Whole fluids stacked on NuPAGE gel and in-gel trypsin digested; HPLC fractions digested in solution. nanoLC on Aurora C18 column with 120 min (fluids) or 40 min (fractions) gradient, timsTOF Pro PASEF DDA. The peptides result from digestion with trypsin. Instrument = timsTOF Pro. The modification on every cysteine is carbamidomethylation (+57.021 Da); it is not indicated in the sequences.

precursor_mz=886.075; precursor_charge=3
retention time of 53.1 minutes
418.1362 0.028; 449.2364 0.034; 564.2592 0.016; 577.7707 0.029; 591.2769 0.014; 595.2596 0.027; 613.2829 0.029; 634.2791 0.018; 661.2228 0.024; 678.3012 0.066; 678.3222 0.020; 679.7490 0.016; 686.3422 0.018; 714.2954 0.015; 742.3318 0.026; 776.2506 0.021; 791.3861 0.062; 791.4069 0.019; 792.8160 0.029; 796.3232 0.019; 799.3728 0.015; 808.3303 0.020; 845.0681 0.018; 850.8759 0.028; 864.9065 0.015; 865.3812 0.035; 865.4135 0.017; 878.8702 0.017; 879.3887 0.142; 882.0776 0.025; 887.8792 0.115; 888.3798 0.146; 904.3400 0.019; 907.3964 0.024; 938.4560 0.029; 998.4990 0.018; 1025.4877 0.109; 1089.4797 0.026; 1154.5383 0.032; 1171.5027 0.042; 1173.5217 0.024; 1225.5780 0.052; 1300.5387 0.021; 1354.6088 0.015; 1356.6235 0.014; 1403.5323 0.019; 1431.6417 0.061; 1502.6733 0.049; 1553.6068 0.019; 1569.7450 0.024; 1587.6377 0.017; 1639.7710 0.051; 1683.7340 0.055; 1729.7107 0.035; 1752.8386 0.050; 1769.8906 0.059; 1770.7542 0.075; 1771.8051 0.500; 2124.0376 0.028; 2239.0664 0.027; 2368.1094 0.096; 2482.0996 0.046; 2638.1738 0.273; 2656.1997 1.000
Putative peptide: CQEDQDKIATLEAESFINDHHR - very strong, 99%
Formula: C110H170N34O41S | Calculated mass: 2655.1983 Da | Share of listed intensity explained: 52% | Backbone bonds with an ion: 18 of 21
Assignments:
ion	m/z
y3	449.2364
y4	564.2592
y5	678.3012
y6	791.3861
y7	938.4560
y8	1025.4877
y9	1154.5383
y9(2+)	577.7707
y10	1225.5780
y10(2+)	613.2829
y11	1354.6088
y14	1639.7710
y15	1752.8386
y17(2+)	998.4990
y18	2124.0376
y19	2239.0664
y20	2368.1094
b3	418.1362
b5	661.2228
b6	776.2506
b7	904.3400
b10(2+)	595.2596
b12	1431.6417
b13	1502.6733
b21	2482.0996
b10-H2O	1171.5027
b15-H2O(2+)	850.8759
prec	2656.1997